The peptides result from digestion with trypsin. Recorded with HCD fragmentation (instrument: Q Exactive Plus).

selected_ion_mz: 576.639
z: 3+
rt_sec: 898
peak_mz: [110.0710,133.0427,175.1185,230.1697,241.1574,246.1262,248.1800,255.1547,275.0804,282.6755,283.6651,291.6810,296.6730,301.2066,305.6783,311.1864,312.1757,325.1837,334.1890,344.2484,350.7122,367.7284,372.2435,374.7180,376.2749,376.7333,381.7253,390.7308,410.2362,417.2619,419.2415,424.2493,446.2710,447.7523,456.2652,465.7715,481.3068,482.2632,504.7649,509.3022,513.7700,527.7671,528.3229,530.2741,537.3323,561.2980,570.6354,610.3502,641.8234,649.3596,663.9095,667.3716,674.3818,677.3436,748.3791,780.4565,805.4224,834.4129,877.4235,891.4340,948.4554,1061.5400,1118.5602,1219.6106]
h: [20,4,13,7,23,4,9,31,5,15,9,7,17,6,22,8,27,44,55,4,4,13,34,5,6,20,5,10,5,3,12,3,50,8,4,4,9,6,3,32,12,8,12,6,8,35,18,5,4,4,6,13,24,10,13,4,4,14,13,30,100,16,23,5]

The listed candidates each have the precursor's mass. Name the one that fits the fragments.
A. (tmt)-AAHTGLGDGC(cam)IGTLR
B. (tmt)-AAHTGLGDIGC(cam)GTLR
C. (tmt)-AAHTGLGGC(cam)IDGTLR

The answer is C, (tmt)-AAHTGLGGC(cam)IDGTLR.

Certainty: 99%
Annotation: 110.0710: imm H; 133.0427: imm C(cam); 175.1185: y1; 230.1697: intact tag; 255.1547: b3++; 275.0804: internal GGC(cam); 296.6730: b4-H2O++; 301.2066: b1; 305.6783: b4++; 325.1837: b5-H2O++; 334.1890: b5++; 344.2484: a2; 372.2435: b2; 381.7253: b6-H2O++; 390.7308: b6++; 410.2362: b7-H2O++; 419.2415: b7++; 446.2710: y4; 447.7523: b8++; 481.3068: a3; 509.3022: b3; 527.7671: b9++; 561.2980: y5; 570.6354: precursor-H2O+++; 610.3502: b4; 641.8234: b11++; 649.3596: b5-H2O; 667.3716: b5; 674.3818: y6; 780.4565: b6; 834.4129: y7; 891.4340: y8; 948.4554: y9; 1061.5400: y10; 1118.5602: y11; 1219.6106: y12